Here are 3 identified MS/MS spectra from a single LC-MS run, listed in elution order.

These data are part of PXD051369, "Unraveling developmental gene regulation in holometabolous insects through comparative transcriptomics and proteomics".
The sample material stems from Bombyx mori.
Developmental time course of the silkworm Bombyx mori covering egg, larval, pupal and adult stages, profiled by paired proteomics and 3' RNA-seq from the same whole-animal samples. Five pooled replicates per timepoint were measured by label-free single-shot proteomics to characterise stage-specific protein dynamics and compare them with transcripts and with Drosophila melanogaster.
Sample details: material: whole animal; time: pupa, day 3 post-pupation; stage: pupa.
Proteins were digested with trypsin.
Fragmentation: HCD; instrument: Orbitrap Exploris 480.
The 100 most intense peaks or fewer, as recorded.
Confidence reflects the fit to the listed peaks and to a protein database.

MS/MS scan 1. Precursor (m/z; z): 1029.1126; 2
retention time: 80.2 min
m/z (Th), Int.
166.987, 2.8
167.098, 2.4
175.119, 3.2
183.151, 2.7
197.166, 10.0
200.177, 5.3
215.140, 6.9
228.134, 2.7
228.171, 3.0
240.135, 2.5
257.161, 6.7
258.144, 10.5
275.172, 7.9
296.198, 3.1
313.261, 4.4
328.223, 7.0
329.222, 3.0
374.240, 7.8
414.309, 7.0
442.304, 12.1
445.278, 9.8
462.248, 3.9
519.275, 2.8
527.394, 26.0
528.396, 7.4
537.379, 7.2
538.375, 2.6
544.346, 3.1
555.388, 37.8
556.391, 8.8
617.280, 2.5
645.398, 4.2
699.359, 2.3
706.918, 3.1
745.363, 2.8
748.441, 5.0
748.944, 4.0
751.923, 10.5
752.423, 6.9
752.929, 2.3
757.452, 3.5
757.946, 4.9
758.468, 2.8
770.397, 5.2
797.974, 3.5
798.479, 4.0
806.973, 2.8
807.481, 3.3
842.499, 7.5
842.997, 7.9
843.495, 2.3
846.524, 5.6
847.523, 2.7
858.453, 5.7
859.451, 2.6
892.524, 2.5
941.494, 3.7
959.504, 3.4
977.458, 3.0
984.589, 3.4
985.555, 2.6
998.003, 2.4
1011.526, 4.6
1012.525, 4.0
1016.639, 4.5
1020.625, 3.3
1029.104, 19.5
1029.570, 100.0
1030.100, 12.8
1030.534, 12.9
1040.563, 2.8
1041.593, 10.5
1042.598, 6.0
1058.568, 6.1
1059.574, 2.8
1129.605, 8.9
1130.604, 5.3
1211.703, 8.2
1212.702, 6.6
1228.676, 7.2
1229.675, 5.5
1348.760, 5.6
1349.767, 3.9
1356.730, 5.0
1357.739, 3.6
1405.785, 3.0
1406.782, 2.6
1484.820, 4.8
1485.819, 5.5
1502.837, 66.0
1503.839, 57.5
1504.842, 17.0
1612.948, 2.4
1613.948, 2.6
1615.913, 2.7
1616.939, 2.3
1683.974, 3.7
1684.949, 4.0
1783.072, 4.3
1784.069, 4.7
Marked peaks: 200.177 = a2, 215.140 = internal-TL, 228.134 = internal-VQ, 228.171 = b2, 257.161 = y2-H2O, 258.144 = y2-NH3, 275.172 = y2, 328.223 = internal-TLI, 374.240 = y3, 414.309 = a4, 442.304 = b4, 445.278 = y4, 462.248 = internal-PGHGI, 527.394 = a5, 528.396 = a5 13C, 537.379 = b5-H2O, 544.346 = y5, 555.388 = b5, 556.391 = b5 13C, 645.398 = y6, 706.918 = b14²⁺, 748.441 = b15-H2O²⁺, 748.944 = b15-H2O²⁺ 13C, 751.923 = y15²⁺, 752.423 = y15²⁺ 13C, 752.929 = y15²⁺ 13C2, 757.452 = b15²⁺, 758.468 = y7, 797.974 = b16-H2O²⁺, 798.479 = b16-NH3²⁺, 806.973 = b16²⁺, 807.481 = b16²⁺ 13C, 842.499 = b17²⁺, 842.997 = b17²⁺ 13C, 843.495 = b17²⁺ 13C2, 846.524 = b8, 847.523 = b8 13C, 984.589 = y9, 1016.639 = b10, 1041.593 = y10, 1042.598 = y10 13C, 1211.703 = y12, 1212.702 = y12 13C, 1348.760 = y13, 1349.767 = y13 13C, 1405.785 = y14, 1406.782 = y14 13C, 1484.820 = y15-H2O, 1485.819 = y15-NH3, 1502.837 = y15, 1503.839 = y15 13C, 1504.842 = y15 13C2, 1612.948 = b16, 1613.948 = b16 13C, 1615.913 = y16, 1683.974 = b17, 1783.072 = b18, 1784.069 = b18 13C
Interpretation: KVTLIPGHGIGPEITVAVQK
Estimated probability: 99%
Other candidates: n/a
Modifications: none
Matched intensity: 62%

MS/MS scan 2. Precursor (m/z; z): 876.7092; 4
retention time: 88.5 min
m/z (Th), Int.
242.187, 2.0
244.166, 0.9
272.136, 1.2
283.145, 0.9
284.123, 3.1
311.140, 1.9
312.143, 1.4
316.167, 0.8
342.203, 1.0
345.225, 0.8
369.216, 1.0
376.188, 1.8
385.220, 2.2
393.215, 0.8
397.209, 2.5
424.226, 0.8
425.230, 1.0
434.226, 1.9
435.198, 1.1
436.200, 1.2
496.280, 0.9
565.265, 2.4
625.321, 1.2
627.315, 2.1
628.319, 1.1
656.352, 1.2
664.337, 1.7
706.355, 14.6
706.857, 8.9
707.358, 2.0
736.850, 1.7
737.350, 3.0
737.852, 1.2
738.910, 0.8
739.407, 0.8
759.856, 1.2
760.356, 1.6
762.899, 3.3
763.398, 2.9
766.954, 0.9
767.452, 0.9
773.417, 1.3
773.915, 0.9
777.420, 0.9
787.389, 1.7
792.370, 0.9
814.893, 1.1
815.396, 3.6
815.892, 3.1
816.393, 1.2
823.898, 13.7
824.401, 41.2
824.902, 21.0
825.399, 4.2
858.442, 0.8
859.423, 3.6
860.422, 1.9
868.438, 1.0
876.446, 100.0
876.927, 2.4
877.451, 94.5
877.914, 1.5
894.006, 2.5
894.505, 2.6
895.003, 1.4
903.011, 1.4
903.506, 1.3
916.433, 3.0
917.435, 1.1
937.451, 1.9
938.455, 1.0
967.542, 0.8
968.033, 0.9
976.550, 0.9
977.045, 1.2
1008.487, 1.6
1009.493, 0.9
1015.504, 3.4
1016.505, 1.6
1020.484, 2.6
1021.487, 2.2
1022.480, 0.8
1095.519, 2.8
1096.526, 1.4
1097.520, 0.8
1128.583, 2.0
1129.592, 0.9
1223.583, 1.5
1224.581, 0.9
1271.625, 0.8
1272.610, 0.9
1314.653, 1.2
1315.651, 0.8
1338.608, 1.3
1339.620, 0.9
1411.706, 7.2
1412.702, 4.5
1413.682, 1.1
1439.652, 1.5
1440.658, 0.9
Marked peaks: 242.187 = b2, 434.226 = y4, 565.265 = y5, 664.337 = y6, 766.954 = b15²⁺, 767.452 = b15²⁺ 13C, 777.420 = y7, 894.006 = b18-H2O²⁺, 894.505 = b18-H2O²⁺ 13C, 895.003 = b18-H2O²⁺ 13C2, 903.011 = b18²⁺, 903.506 = b18²⁺ 13C, 937.451 = y8, 938.455 = y8 13C, 967.542 = b19-H2O²⁺, 976.550 = b19²⁺, 977.045 = b19²⁺ 13C, 1008.487 = y9, 1009.493 = y9 13C, 1095.519 = y10, 1096.526 = y10 13C, 1223.583 = y12, 1224.581 = y12 13C, 1338.608 = y13, 1339.620 = y13 13C, 1439.652 = y14, 1440.658 = y14 13C
Interpretation: LKPAFIKPHGTVTAANASFLTDGASAC[Carbamidomethyl]LVMSEAK
Estimated probability: 90%
Other candidates: n/a
Modifications: carbamidomethylation on C27
Matched intensity: 9%
Probably mixed in: EVLPGEIVEMSSHGIR (2+), giving 342.203 = b3, 345.225 = y3, 496.280 = b5, 625.321 = b6, 656.352 = y6, 787.389 = y7, 916.433 = y8, 1015.504 = y9, 1128.583 = y10, 1271.625 = b12, 1314.653 = y12, 1411.706 = y13

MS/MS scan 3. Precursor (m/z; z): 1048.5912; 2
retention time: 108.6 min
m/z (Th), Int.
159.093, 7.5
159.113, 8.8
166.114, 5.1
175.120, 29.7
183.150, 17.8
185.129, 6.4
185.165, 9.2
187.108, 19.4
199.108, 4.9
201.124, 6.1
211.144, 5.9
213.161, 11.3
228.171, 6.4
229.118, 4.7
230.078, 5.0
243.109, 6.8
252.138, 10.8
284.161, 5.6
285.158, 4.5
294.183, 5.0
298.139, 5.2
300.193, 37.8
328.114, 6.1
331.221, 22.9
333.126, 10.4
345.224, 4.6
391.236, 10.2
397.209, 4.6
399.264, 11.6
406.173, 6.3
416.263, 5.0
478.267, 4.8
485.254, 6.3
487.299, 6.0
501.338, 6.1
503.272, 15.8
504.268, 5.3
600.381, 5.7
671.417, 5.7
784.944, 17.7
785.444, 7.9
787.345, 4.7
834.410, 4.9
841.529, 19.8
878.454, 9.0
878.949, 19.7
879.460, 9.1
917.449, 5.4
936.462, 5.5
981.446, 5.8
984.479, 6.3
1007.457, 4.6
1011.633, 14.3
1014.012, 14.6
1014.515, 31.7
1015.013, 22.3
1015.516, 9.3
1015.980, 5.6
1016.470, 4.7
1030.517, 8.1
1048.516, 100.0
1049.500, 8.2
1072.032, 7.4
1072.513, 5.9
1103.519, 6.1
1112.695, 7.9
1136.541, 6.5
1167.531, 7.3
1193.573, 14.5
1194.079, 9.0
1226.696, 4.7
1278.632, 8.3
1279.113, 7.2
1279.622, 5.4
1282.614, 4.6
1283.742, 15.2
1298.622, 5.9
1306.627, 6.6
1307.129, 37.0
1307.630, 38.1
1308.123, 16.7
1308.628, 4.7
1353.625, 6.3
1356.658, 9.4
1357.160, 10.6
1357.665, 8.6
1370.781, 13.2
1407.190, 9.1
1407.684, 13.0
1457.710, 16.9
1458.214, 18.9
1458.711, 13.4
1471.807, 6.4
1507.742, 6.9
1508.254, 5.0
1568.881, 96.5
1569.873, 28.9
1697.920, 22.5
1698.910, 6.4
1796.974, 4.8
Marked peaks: 159.113 = a2, 175.120 = y1, 187.108 = b2, 300.193 = b3, 345.224 = y3, 399.264 = b4, 416.263 = y4, 487.299 = y5, 600.381 = y6, 671.417 = y7, 784.944 = y17²⁺, 785.444 = y17²⁺ 13C, 841.529 = y9, 1011.633 = y11, 1112.695 = y12, 1283.742 = y14, 1370.781 = y15, 1471.807 = y16, 1568.881 = y17, 1569.873 = y17 13C, 1697.920 = y18, 1698.910 = y18 13C, 1796.974 = y19
Interpretation: SVIVEPTSGNTGIGLALAAAVR
Estimated probability: 99%
Other candidates: n/a
Modifications: none
Matched intensity: 33%